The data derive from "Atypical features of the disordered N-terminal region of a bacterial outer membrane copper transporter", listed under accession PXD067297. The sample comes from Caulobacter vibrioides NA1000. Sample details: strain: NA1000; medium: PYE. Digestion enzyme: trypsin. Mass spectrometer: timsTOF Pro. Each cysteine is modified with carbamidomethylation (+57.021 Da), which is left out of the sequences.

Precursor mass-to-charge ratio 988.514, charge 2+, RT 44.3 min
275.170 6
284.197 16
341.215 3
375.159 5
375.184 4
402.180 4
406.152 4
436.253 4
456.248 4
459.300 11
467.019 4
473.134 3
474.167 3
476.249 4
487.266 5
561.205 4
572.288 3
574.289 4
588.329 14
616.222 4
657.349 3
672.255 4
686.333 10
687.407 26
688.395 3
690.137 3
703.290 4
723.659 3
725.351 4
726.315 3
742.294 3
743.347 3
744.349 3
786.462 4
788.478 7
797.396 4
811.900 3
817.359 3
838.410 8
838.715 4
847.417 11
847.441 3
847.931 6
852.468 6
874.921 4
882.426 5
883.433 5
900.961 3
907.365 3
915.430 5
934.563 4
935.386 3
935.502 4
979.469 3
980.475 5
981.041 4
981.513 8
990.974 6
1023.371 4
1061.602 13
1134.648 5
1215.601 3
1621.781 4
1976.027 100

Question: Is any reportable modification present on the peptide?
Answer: None to report.

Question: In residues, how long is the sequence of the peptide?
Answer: Residue count: 20.

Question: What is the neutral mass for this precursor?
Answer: 1975.013 Da, which is the difference m/z − 1.00728 multiplied by 2.

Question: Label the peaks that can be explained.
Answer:
m/z 275.170: y2
m/z 284.197: b3
m/z 459.300: y4
m/z 572.288: b6
m/z 588.329: y5
m/z 686.333: b7
m/z 687.407: y6
m/z 725.351: b8-H2O
m/z 726.315: b8-NH3
m/z 743.347: b8
m/z 786.462: y7
m/z 838.410: y17-NH3^2
m/z 882.426: y18^2
m/z 915.430: b10
m/z 1061.602: y10
m/z 1621.781: y16
m/z 1976.027: precursor

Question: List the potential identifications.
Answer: VIAACGNGTAGAFVVEALQK [0.99]

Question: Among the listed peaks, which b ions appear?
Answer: b3, b6, b7, b8 and b10.

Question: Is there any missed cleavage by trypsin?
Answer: None.

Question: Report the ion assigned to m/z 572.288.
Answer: Peak at m/z 572.288, assigned b6: the first 6 residues (VIAACG), charge 1+.

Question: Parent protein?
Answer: Phosphomannomutase/phosphoglucomutase (CCNA_02347, A0A0H3CAF5), residues 191 to 210.